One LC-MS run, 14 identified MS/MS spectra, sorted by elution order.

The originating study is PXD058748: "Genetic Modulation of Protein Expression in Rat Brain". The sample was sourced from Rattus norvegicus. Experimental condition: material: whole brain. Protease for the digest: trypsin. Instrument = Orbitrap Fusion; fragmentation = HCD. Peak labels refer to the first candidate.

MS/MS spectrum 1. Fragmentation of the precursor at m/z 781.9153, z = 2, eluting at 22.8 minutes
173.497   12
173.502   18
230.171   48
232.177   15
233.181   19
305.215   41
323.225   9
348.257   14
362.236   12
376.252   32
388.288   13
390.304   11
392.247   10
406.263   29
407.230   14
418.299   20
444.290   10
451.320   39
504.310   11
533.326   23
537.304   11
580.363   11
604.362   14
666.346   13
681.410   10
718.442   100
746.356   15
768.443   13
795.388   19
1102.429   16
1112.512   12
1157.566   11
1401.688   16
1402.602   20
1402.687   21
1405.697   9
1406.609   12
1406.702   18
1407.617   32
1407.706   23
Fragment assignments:
y1 +K(tmtpro): 451.320
y2 +E: 580.363
y3 +T: 681.410
y4 +S: 768.443
y7 +MEE: 1157.566
b1 +(tmtpro)-T: 406.263
b2 +M: 537.304
b3 +E: 666.346
b4 +E: 795.388
b7 +STE: 1112.512
cleaved tag: 305.215
Candidate sequences:
1. (tmtpro)-TMEESTEK(tmtpro)	99%
Chemical formula: C53[13C]14H113N11[15N]4O24S | Order not shown by the fragments: none

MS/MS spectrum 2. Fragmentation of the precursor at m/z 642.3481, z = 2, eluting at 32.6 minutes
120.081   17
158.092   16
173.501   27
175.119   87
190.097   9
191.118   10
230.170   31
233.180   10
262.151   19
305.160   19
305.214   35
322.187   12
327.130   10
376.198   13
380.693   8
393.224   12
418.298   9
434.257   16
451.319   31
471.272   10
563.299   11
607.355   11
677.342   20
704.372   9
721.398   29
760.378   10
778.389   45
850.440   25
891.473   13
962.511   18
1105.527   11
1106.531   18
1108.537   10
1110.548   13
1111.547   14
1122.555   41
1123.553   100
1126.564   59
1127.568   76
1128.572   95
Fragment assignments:
y1 +R: 175.119
y2 +F: 322.187
y3 +A: 393.224
y5 +TI: 607.355
y6 +N: 721.398
y7 +E: 850.440
b1 +(tmtpro)-E: 434.257
b2 +E: 563.299
b3 +N: 677.342
b4 +T: 778.389
b5 +I: 891.473
b6 +A: 962.511
y1-NH3: 158.092
y2-NH3: 305.160
y3-NH3: 376.198
y6-NH3: 704.372
b4-H2O: 760.378
Imm-F: 120.081
cleaved tag: 305.214
Candidate sequences:
1. (tmtpro)-EENTIAFR	99%
Chemical formula: C50[13C]7H91N13[15N]2O18 | Order not shown by the fragments: none

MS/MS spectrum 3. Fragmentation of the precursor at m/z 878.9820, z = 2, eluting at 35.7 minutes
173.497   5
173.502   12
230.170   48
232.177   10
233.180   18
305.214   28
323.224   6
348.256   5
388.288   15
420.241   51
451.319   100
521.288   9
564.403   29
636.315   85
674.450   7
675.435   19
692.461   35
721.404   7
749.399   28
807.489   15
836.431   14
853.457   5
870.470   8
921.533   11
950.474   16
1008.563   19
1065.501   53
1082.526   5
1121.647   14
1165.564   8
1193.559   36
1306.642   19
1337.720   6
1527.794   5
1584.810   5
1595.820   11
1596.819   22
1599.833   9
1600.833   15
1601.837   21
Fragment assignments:
y1 +K(tmtpro): 451.319
y2 +I: 564.403
y3 +Q: 692.461
y4 +D: 807.489
y5 +N: 921.533
y6 +S: 1008.563
y7 +L: 1121.647
y9 +TD: 1337.720
b1 +(tmtpro)-D: 420.241
b2 +T: 521.288
b3 +D: 636.315
b4 +L: 749.399
b5 +S: 836.431
b6 +N: 950.474
b7 +D: 1065.501
b8 +Q: 1193.559
b9 +I: 1306.642
y3-H2O: 674.450
y3-NH3: 675.435
a4: 721.404
a8: 1165.564
p-NH3 2+: 870.470
cleaved tag: 305.214
Candidate sequences:
1. (tmtpro)-DTDLSNDQIK(tmtpro)	99%
Chemical formula: C62[13C]14H127N15[15N]4O27 | Order not shown by the fragments: none

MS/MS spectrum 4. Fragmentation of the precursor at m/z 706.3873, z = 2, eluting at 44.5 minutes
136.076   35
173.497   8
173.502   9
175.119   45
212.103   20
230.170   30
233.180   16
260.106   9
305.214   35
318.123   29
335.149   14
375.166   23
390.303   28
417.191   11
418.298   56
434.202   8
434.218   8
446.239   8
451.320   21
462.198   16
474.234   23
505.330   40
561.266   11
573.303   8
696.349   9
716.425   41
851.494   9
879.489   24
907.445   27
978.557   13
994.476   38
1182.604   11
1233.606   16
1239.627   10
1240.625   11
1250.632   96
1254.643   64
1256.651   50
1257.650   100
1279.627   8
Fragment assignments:
y1 +R: 175.119
y2 +C(cam): 335.149
y3 +V: 434.218
y5 +YV: 696.349
y7 +PN: 907.445
y8 +S: 994.476
b1 +(tmtpro)-L: 418.298
b2 +S: 505.330
b4 +PN: 716.425
b5 +Y: 879.489
b6 +V: 978.557
y2-NH3: 318.123
y3-NH3: 417.191
a1: 390.303
a5: 851.494
internal PN: 212.103
internal VC(cam): 260.106
internal PNY: 375.166
internal SPNY: 462.198
internal PNYV: 474.234
internal PNYVV: 573.303
Imm-Y: 136.076
cleaved tag: 305.214
Candidate sequences:
1. (tmtpro)-LSPNYVVC(cam)R	99%
Chemical formula: C56[13C]7H103N15[15N]2O17S | Order not shown by the fragments: P3-N4

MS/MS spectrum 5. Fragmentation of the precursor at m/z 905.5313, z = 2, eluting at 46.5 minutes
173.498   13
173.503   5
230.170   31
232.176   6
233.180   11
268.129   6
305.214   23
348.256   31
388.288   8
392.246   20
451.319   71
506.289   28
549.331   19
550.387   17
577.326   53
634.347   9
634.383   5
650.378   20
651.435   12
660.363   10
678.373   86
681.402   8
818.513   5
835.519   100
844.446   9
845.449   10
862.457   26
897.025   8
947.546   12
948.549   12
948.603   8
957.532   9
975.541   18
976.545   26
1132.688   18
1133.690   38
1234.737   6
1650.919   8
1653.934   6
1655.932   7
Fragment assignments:
y1 +K(tmtpro): 451.319
y2 +V: 550.387
y3 +T: 651.435
y5 +PS: 835.519
y6 +I: 948.603
y8 +PS: 1132.688
b1 +(tmtpro)-S: 392.246
b2 +N: 506.289
b3 +A: 577.326
b4 +T: 678.373
b6 +PS: 862.457
b7 +I: 975.541
b4-H2O: 660.363
b6-H2O: 844.446
b7-H2O: 957.532
a3: 549.331
a4: 650.378
a7: 947.546
p-NH3 2+: 897.025
cleaved tag: 305.214
b6-H2O iso1: 845.449
a7 iso1: 948.549
Candidate sequences:
1. (tmtpro)-SNATPSIPSTVK(tmtpro)	99%
Chemical formula: C67[13C]14H138N16[15N]4O25 | Order not shown by the fragments: P5-S6, P8-S9

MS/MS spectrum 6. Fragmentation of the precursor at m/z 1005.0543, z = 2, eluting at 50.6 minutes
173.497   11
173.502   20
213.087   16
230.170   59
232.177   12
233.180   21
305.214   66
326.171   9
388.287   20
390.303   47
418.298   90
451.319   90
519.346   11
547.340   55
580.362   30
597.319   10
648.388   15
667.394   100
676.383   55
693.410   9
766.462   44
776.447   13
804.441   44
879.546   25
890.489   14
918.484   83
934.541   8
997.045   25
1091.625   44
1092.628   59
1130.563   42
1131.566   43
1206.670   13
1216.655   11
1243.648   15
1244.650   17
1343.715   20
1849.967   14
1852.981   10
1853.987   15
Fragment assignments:
y1 +K(tmtpro): 451.319
y2 +E: 580.362
y3 +S: 667.394
y4 +V: 766.462
y5 +I: 879.546
y7 +PD: 1091.625
b1 +(tmtpro)-L: 418.298
b2 +E: 547.340
b3 +E: 676.383
b4 +Q: 804.441
b5 +N: 918.484
b7 +PD: 1130.563
b8 +I: 1243.648
a1: 390.303
a2: 519.346
a3: 648.388
a4: 776.447
a5: 890.489
internal PD: 213.087
internal PDI: 326.171
cleaved tag: 305.214
y7 iso1: 1092.628
b7 iso1: 1131.566
b8 iso1: 1244.650
Candidate sequences:
1. (tmtpro)-LEEQNPDIVSEK(tmtpro)	99%
Chemical formula: C75[13C]14H147N17[15N]4O30 | Order not shown by the fragments: P6-D7

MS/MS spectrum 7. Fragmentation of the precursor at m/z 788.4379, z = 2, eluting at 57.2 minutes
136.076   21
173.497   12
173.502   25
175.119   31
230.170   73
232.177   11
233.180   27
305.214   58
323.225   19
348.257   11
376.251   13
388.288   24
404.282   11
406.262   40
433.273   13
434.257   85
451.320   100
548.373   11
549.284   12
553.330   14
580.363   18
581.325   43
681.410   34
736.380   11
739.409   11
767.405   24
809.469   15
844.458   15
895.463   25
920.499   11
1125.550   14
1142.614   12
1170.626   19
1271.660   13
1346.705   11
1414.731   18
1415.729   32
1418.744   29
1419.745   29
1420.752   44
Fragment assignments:
y1 +K(tmtpro): 451.320
y2 +E: 580.363
y3 +T: 681.410
y4 +Q: 809.469
y6 +FW: 1142.614
b1 +(tmtpro)-E: 434.257
b2 +F: 581.325
b3 +W: 767.405
b4 +Q: 895.463
b6 +TE: 1125.550
a1: 406.262
a2: 553.330
a3: 739.409
cleaved tag: 305.214
Candidate sequences:
1. (tmtpro)-EFWQTEK(tmtpro)	99%
Chemical formula: C61[13C]14H112N12[15N]4O20 | Order not shown by the fragments: none

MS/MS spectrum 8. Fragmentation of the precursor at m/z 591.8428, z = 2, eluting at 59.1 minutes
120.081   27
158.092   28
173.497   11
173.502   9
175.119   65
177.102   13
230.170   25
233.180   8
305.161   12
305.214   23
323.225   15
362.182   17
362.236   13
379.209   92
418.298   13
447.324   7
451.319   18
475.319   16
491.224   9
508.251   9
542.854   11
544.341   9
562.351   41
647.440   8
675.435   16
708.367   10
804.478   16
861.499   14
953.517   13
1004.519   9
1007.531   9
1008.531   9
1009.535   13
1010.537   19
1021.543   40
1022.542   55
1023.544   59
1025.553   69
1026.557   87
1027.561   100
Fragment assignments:
y1 +R: 175.119
y3 +GF: 379.209
y4 +E: 508.251
y6 +SI: 708.367
b1 +(tmtpro)-G: 362.236
b2 +L: 475.319
b3 +S: 562.351
b4 +I: 675.435
b5 +E: 804.478
b6 +G: 861.499
y1-NH3: 158.092
y2-NH3: 305.161
y3-NH3: 362.182
y4-NH3: 491.224
b3-H2O: 544.341
a2: 447.324
a4: 647.440
Imm-F: 120.081
cleaved tag: 305.214
Candidate sequences:
1. (tmtpro)-GLSIEGFR	99%
Chemical formula: C47[13C]7H88N12[15N]2O15 | Order not shown by the fragments: none

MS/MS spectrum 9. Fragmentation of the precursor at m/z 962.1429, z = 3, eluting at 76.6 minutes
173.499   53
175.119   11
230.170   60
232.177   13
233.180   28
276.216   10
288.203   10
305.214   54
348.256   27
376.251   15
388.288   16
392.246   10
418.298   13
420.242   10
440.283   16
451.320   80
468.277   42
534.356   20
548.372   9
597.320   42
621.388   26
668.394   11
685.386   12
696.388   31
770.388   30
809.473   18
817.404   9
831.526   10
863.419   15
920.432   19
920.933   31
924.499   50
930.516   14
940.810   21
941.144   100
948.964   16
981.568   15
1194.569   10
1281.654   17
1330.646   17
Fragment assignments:
y1 +K(tmtpro): 451.320
y3 +SM(ox): 685.386
b1 +(tmtpro)-Y: 468.277
b2 +E: 597.320
b3 +V: 696.388
b4 +I: 809.473
b5 +D: 924.499
b8 +IED: 1281.654
b13 2+: 920.432
y2-CH4SO: 534.356
y3-CH4SO: 621.388
y6-CH4SO: 981.568
a1: 440.283
a3: 668.394
p-CH4SO 3+: 940.810
cleaved tag: 305.214
b13 2+ iso1: 920.933
Candidate sequences:
1. (tmtpro)-YEVIDIEDGRDDDFNVSM(ox)K(tmtpro)	99%
Chemical formula: C112[13C]14H196N26[15N]4O44S | Order not shown by the fragments: I6-D8, G9-D13, F14-V16, S17-M18

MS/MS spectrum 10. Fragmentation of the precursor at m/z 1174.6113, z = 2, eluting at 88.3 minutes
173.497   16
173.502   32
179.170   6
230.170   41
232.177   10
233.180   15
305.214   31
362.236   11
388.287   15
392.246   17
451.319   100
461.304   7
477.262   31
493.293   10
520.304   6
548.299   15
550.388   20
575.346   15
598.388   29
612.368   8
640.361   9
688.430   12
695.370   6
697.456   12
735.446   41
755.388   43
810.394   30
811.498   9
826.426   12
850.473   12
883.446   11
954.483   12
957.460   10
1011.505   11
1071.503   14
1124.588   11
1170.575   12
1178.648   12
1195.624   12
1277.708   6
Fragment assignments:
y1 +K(tmtpro): 451.319
y2 +F: 598.388
y3 +H: 735.446
y4 +D: 850.473
y7 +SLQ: 1178.648
y8 +V: 1277.708
b1 +(tmtpro)-G: 362.236
b2 +D: 477.262
b3 +A: 548.299
b4 +F: 695.370
b5 +D: 810.394
b6 +F: 957.460
b7 +N: 1071.503
b8 +V: 1170.575
a3: 520.304
cleaved tag: 305.214
Candidate sequences:
1. (tmtpro)-GDAFDFNVSLQDHFK(tmtpro)	99%
Chemical formula: C95[13C]14H160N22[15N]4O31 | Order not shown by the fragments: S9-Q11

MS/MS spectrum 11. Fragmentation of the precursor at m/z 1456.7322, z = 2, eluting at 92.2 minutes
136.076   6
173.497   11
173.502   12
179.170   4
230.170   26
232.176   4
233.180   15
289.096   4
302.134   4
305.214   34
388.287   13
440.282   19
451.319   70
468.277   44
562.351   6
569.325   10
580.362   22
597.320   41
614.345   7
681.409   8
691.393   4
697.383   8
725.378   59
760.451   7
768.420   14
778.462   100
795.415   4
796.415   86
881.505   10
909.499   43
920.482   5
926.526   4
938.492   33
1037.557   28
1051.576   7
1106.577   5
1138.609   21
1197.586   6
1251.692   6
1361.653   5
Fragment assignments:
y1 +K(tmtpro): 451.319
y2 +E: 580.362
y3 +T: 681.409
y4 +P: 778.462
y5 +C(cam): 938.492
y6 +L: 1051.576
y7 +S: 1138.609
y8 +I: 1251.692
b1 +(tmtpro)-Y: 468.277
b2 +E: 597.320
b3 +Q: 725.378
b4 +A: 796.415
b5 +I: 909.499
b6 +Q: 1037.557
b7 +C(cam): 1197.586
y2-H2O: 562.351
y4-H2O: 760.451
y5-H2O: 920.482
a1: 440.282
a2: 569.325
a3: 697.383
a4: 768.420
a5: 881.505
internal QC(cam): 289.096
internal TEA: 302.134
Imm-Y: 136.076
cleaved tag: 305.214
Candidate sequences:
1. (tmtpro)-YEQAIQC(cam)YTEAISLC(cam)PTEK(tmtpro)	99%
Chemical formula: C115[13C]14H204N26[15N]4O41S2 | Order not shown by the fragments: Y8-A11

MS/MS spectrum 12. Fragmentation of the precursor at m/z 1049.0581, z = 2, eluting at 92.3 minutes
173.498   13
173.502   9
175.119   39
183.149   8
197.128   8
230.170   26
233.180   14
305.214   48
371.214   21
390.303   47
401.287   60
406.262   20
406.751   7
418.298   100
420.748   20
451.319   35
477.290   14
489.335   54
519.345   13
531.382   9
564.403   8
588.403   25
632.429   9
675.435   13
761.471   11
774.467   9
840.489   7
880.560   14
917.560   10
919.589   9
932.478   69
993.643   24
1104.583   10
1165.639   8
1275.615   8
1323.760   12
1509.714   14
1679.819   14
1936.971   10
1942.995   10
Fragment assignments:
y1 +R: 175.119
y3 +LI: 401.287
y9: 932.478
y12 +LDD: 1275.615
y14 +SF: 1509.714
y16 +AV: 1679.819
b1 +(tmtpro)-I: 418.298
b2 +A: 489.335
b3 +V: 588.403
b4 +S: 675.435
b8: 1165.639
a1: 390.303
cleaved tag: 305.214
Candidate sequences:
1. (tmtpro)-IAVSFLDDGSNSADLIR	99%
Chemical formula: C85[13C]7H150N22[15N]2O31 | Order not shown by the fragments: L6-D8, G9-D14

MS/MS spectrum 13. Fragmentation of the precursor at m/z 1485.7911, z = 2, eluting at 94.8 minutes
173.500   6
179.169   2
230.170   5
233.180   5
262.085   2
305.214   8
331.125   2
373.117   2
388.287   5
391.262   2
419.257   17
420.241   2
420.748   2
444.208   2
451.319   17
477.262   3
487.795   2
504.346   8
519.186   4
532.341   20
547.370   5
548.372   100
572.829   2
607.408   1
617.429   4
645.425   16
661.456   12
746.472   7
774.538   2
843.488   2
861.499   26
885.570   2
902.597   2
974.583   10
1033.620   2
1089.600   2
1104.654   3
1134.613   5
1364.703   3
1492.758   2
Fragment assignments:
y1 +K(tmtpro): 451.319
y2 +P: 548.372
y3 +L: 661.456
y4 +L: 774.538
y5 +Q: 902.597
y7 +SD: 1104.654
b1 +(tmtpro)-N: 419.257
b2 +L: 532.341
b3 +I: 645.425
b4 +T: 746.472
b5 +D: 861.499
b6 +I: 974.583
b7 +C(cam): 1134.613
b9 +TE: 1364.703
b10 +Q: 1492.758
y5-NH3: 885.570
b5-H2O: 843.488
a1: 391.262
a2: 504.346
a3: 617.429
internal C(cam)T: 262.085
internal SDQ: 331.125
internal LSDQ: 444.208
internal C(cam)TEQ: 519.186
cleaved tag: 305.214
Candidate sequences:
1. (tmtpro)-NLITDIC(cam)TEQC(cam)TLSDQLLPK(tmtpro)	99%
Chemical formula: C115[13C]14H218N28[15N]4O42S2 | Order not shown by the fragments: T8-E9, C11-L13, S14-D15

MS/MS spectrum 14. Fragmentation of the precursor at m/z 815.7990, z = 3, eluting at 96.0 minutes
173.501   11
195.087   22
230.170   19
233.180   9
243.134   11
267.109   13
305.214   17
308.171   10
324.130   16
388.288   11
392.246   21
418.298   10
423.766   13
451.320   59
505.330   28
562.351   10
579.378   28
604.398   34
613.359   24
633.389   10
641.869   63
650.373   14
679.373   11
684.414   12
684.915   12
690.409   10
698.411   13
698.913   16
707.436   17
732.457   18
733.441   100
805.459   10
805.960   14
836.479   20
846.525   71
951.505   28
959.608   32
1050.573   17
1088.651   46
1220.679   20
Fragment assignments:
y1 +K(tmtpro): 451.320
y2 +Q: 579.378
y3 +Q: 707.436
y4 +E: 836.479
y5 +D: 951.505
y6 +V: 1050.573
y8 +GL: 1220.679
y9 2+ +H: 679.373
b1 +(tmtpro)-S: 392.246
b2 +L: 505.330
b3 +V: 604.398
b4 +E: 733.441
b5 +I: 846.525
b6 +I: 959.608
b7 +E: 1088.651
b8 2+ +H: 613.359
b9 2+ +G: 641.869
b10 2+ +L: 698.411
b12 2+ +VD: 805.459
y2-NH3: 562.351
y3-NH3: 690.409
internal HG: 195.087
internal EI: 243.134
internal EH: 267.109
internal HGL: 308.171
internal EHG: 324.130
cleaved tag: 305.214
b10 2+ iso1: 698.913
b12 2+ iso1: 805.960
Candidate sequences:
1. (tmtpro)-SLVEIIEHGLVDEQQK(tmtpro)	99%
Chemical formula: C96[13C]14H183N23[15N]4O34 | Order not shown by the fragments: none